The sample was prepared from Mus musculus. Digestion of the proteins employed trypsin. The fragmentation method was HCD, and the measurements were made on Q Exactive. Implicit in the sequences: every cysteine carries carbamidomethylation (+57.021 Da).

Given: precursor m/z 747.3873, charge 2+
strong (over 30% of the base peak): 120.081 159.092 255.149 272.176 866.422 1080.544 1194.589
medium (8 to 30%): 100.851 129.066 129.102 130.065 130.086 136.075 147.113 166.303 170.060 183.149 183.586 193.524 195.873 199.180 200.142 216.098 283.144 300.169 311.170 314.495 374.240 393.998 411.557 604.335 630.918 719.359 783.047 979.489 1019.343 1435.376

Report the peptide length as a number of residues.
12 residues.

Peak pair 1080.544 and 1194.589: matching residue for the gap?
The interval measures 114.045 and matches asparagine (N), residue mass 114.043.

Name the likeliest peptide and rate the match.
WLNTLFDTENLK
Estimated probability: 99%

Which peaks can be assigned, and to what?
147.113 y(1), 374.240 y(3), 604.335 y(5), 719.359 y(6), 866.422 y(7), 1080.544 y(9), 1194.589 y(10), 300.169 b(2), 129.102 y(1)-H2O, 130.086 y(1)-NH3, 272.176 a(2), 216.098 int NT, 120.081 imm. F, 159.092 imm. W

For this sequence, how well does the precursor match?
The deviation from the calculated m/z of 747.3854 is +2.6 ppm.